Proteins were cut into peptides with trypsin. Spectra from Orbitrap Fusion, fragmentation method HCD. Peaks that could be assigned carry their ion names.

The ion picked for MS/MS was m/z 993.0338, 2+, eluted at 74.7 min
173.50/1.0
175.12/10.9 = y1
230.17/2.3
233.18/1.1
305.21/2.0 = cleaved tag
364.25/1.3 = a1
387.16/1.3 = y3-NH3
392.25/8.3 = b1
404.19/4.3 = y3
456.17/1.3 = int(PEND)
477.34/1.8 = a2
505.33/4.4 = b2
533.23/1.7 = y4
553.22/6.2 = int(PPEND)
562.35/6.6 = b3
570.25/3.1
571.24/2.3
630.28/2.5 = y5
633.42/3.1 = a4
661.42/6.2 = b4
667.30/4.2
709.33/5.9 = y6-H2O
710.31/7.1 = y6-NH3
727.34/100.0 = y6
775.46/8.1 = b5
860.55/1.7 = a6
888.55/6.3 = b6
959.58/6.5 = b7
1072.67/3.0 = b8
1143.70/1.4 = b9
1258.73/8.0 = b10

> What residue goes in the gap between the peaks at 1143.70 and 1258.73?
Taking the difference yields 115.03, in agreement with aspartate (D), residue mass 115.03.

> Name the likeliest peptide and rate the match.
[TMTpro]-SLGVNLALADPPENDR
Est. probability: 99%
Close rivals: none

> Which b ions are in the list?
b1, b2, b3, b4, b5, b6, b7, b8, b9 and b10.